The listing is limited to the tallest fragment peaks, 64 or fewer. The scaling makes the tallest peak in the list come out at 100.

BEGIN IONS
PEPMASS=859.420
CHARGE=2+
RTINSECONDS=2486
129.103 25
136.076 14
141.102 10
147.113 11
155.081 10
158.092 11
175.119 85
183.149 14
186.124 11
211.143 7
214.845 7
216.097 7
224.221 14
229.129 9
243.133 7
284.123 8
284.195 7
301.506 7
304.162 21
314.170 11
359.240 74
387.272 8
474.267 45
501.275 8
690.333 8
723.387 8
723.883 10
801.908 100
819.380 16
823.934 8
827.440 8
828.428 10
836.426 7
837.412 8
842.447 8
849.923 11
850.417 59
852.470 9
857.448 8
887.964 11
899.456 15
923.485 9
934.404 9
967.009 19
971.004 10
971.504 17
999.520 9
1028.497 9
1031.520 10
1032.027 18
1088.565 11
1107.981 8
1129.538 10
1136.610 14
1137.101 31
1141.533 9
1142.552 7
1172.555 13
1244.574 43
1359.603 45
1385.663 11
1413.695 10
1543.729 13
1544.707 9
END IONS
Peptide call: DSIGGVVRDETDDLAR
Conf.: high, 99%
Modified residues: none | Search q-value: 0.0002
Assigned peaks: {"158.092": "y1-NH3", "175.119": "y1", "229.129": "y2-NH3", "359.240": "y3", "474.267": "y4", "690.333": "y6", "801.908": "y15++", "819.380": "y7", "850.417": "precursor-H2O++", "899.456": "b9", "934.404": "y8", "1028.497": "b10", "1129.538": "b11", "1172.555": "y10-NH3", "1244.574": "b12", "1359.603": "b13", "1385.663": "y13-NH3", "1543.729": "b15"}

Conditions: Sample source (organism): Streptomyces peucetius subsp. caesius. Digested with trypsin. Instrument: Q Exactive HF, HCD.